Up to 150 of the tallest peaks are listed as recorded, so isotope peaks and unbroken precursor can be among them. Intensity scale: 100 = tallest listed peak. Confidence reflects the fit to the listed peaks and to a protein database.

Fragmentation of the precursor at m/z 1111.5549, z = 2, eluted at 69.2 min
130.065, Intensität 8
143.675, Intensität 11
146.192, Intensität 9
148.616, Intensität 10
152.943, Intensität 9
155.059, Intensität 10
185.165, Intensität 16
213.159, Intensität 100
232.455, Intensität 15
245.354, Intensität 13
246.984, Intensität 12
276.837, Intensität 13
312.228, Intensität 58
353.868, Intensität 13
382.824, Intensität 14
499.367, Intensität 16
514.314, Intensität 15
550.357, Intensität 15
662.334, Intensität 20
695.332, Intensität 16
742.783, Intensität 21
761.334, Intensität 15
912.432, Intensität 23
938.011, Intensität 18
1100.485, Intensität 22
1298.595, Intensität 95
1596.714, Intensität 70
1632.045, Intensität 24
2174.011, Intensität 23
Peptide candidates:
1. LVVINSPSNPTGMSYSADELK (confidence 90%)
PTMs: none; Mass error: +0.7 ppm; Explained intensity: 57%; Protein match: Aminotransferase (THSYN_18730, A0A2K8UB22); Protein's organism: Candidatus Thiodictyon
Interpreted peaks: 213.159: b2, 1298.595: y12, 1596.714: y15, 312.228: b3, 912.432: y8, 1100.485: y10, 662.334: y6, 185.165: a2

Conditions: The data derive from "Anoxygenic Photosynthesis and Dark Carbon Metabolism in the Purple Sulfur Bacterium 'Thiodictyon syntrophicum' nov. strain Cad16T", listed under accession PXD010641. Species: Candidatus Thiodictyon syntrophicum str. Cad16. Sample details: strain: Cad16T; genome: GCA_002813775.1; material: cells from in situ dialysis bag culture; medium: autotrophic Pfennig's medium II; setting: Lake Cadagno chemocline, in situ. Peptides were generated by digestion with trypsin. Recorded with HCD fragmentation (instrument: Q Exactive).